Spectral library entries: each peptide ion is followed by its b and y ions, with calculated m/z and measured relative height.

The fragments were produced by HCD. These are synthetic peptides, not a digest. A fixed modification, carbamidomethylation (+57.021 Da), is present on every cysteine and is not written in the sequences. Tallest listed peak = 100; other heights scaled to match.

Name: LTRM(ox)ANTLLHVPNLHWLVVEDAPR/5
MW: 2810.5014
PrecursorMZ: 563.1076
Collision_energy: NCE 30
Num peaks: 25
136.589 5 y2++
175.119 28 y1
186.124 6 b3++
215.139 41 b2
272.172 58 y2
343.209 58 y3
458.236 100 y4
576.651 55 b15+++
584.319 41 b10++
587.278 82 y5
633.853 29 b11++
638.677 81 b16+++
676.372 90 b17+++
686.347 39 y6
703.356 11 b6
709.395 73 b18+++
739.401 17 b13++
765.418 13 y20+++
773.412 21 y13++
785.415 22 y7
785.432 22 b20+++
795.943 37 b14++
864.472 35 b15++
917.487 10 b8
1030.571 11 b9

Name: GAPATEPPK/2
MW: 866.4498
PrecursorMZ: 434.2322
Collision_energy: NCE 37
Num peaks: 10
129.066 5 b2
147.113 8 y1
226.119 3 b3
244.166 27 y2
341.218 100 y3
370.203 9 y7++
470.261 2 y4
571.309 12 y5
642.346 27 y6
739.398 4 y7

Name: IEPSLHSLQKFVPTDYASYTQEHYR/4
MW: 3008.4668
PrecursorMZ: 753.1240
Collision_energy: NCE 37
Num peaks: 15
175.119 76 y1
238.124 16 y3++
243.134 45 b2
338.182 28 y2
475.241 25 y3
540.303 35 b5
604.284 29 y4
732.342 37 y5
833.390 77 y6
996.453 54 y7
1083.485 100 y8
1154.522 61 y9
1317.586 24 y10
1432.613 19 y11
1630.713 36 y13

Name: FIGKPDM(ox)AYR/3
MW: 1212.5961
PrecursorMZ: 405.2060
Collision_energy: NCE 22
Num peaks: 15
175.119 1 y1
261.160 7 b2
278.631 1 y4++
318.181 1 b3
329.682 1 b6++
338.182 1 y2
384.671 23 y6++
409.219 1 y3
448.718 3 y7++
477.229 100 y8++
533.771 29 y9++
556.255 2 y4
671.282 1 y5
768.334 29 y6
953.451 1 y8

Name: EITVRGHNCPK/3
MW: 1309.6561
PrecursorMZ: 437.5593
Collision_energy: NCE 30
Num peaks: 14
147.113 17 y1
244.166 19 y2
328.153 1 y5++
404.196 7 y3
434.714 13 y7++
454.241 5 b8++
484.248 19 y8++
518.239 10 y4
534.772 100 y9++
582.783 3 b10++
591.314 7 y10++
655.298 1 y5
712.320 4 y6
868.421 1 y7

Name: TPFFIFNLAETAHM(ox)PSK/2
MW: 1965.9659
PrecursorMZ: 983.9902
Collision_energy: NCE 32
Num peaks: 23
147.113 26 y1
199.108 37 b2
234.145 4 y2
331.198 75 y3
346.176 93 b3
478.233 36 y4
493.245 100 b4
606.329 48 b5
615.292 21 y5
686.329 17 y6
745.377 9 b13++
753.397 5 b6
787.377 23 y7
867.421 10 b15++
867.440 10 b7
916.419 27 y8
933.466 6 y16++
980.524 16 b8
987.456 48 y9
1100.541 16 y10
1214.583 27 y11
1361.652 47 y12
1474.736 7 y13

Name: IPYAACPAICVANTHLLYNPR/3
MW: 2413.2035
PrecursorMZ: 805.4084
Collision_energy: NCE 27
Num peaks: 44
175.119 1 y1
211.144 22 b2
272.172 12 y2
374.207 11 b3
386.215 12 y3
445.245 16 b4
456.756 9 y7++
507.280 4 y8++
516.282 13 b5
549.278 14 y4
564.301 4 y9++
599.820 5 y10++
649.354 4 y11++
662.362 21 y5
676.312 15 b6
729.370 12 y12++
773.365 2 b7
775.446 17 y6
785.912 7 y13++
820.390 8 b15++
844.402 7 b8
869.956 100 y15++
876.932 6 b16++
912.505 15 y7
933.474 4 b17++
949.972 39 y16++
957.486 7 b9
985.490 34 y17++
1013.553 7 y8
1021.009 31 y18++
1072.027 3 b19++
1102.541 28 y19++
1117.517 2 b10
1127.596 11 y9
1151.067 7 y20++
1198.633 12 y10
1216.585 1 b11
1287.622 2 b12
1297.701 5 y11
1401.665 1 b13
1457.732 11 y12
1502.713 1 b14
1570.816 2 y13
1738.906 3 y15

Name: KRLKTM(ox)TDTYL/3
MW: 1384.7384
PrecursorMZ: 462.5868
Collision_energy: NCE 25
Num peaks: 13
132.102 31 y1
285.203 1 b2
295.165 3 y2
398.287 1 b3
438.260 1 b7++
495.774 5 b8++
526.382 1 b4
546.298 48 b9++
627.829 100 b10++
774.465 1 b6
875.513 1 b7
990.540 1 b8
1091.588 1 b9